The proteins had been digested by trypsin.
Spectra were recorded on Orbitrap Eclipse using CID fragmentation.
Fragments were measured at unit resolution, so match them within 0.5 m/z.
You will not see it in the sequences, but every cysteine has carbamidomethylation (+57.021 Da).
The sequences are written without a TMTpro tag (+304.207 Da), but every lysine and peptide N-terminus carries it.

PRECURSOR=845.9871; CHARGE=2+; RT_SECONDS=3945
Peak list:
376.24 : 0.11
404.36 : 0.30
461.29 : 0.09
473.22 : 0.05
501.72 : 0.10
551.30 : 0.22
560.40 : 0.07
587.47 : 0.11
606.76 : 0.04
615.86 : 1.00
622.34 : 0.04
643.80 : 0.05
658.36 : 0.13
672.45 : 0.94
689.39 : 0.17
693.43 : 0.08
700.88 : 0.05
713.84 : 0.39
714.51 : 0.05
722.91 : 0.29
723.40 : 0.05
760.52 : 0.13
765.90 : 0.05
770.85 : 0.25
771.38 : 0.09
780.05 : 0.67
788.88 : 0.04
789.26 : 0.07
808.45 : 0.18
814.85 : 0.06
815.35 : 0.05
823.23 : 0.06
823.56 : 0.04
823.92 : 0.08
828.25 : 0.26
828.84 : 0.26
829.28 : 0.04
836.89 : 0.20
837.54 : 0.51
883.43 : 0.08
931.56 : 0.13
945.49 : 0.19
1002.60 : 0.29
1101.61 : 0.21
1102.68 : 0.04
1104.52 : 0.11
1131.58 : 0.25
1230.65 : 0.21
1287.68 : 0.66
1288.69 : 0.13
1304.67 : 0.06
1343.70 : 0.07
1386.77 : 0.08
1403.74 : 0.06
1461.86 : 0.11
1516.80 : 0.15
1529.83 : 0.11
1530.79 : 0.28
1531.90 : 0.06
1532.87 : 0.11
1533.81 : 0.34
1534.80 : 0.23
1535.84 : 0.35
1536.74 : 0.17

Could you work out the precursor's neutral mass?
The calculation (m/z − 1.00728) × 2 returns 1689.960 Da.

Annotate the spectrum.
  587.47 y5
  931.56 y9
  1002.60 y10
  501.72 y10(2+)
  1131.58 y11
  1230.65 y12
  615.86 y12(2+)
  1287.68 y13
  404.36 b1
  461.29 b2
  560.40 b3
  689.39 b4
  760.52 b5
  1104.52 b9
  1304.67 b11
  1403.74 b12
  1516.80 b13
  376.24 a1
  836.89 parent-H2O(2+)
  1288.69 y13 M+1

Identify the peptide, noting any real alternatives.
VGVEAGTGETVVLR
Probability correct: 99%